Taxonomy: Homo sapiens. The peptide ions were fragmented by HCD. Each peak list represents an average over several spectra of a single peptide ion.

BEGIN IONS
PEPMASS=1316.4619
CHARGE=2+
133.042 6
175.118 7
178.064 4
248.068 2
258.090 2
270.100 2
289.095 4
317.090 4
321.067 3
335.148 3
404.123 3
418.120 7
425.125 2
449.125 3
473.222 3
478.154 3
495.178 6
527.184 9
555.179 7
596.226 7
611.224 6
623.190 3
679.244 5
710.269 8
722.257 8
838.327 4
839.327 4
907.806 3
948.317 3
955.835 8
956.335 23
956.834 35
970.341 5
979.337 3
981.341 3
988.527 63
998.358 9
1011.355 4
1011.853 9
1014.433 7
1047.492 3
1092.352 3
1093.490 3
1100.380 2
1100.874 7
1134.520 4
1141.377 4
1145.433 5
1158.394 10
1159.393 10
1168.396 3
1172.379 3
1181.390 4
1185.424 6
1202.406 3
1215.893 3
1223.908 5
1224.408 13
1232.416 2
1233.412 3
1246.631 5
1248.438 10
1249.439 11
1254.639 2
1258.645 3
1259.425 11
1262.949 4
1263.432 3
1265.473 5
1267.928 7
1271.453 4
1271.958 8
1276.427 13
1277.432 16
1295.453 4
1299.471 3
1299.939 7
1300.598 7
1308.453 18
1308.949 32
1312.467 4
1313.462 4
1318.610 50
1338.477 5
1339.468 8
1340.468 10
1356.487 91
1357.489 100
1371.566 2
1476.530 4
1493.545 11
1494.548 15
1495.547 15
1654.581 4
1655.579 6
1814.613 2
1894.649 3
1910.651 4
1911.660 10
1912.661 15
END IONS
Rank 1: VSSC(cam)C(cam)QPC(cam)C(cam)HPTC(cam)C(cam)QNTC(cam)C(cam)R (very high)
PTMs: carbamidomethylation on C4, carbamidomethylation on C5, carbamidomethylation on C8, carbamidomethylation on C9, carbamidomethylation on C13, carbamidomethylation on C14, carbamidomethylation on C18 and carbamidomethylation on C19
Elemental formula: C95H154N36O36S8
Calculated mass: 2630.9092 Da
Intensity explained: 48%
Bonds covered: 13 of 19
Order taken from the database: V1-Q6, P7-C8
Identified fragments: 133.042 = imm(C(cam)) | 175.118 = y(1) | 335.148 = y(2) | 418.120 = internal PC(cam)C(cam) | 449.125 = internal C(cam)C(cam)Q | 478.154 = y(3)-NH3 | 495.178 = y(3) | 555.179 = internal PC(cam)C(cam)H | 596.226 = y(4) | 710.269 = y(5) | 722.257 = b(6) | 838.327 = y(6) | 839.327 = y(6) M+1 | 955.835 = y(14)++ | 979.337 = b(8) | 998.358 = y(7) | 1011.355 = y(15)-NH3++ | 1011.853 = y(15)-NH3++ M+1 | 1158.394 = y(8) | 1159.393 = y(8) M+1 | 1248.438 = a(10) | 1249.439 = a(10) M+1 | 1259.425 = y(9) | 1276.427 = b(10) | 1277.432 = b(10) M+1 | 1338.477 = y(10)-H2O | 1339.468 = y(10)-NH3 | 1340.468 = y(10)-NH3 M+1 | 1356.487 = y(10) | 1357.489 = y(10) M+1 | 1476.530 = y(11)-NH3 | 1493.545 = y(11) | 1494.548 = y(11) M+1 | 1495.547 = y(11) M+2 | 1910.651 = y(14)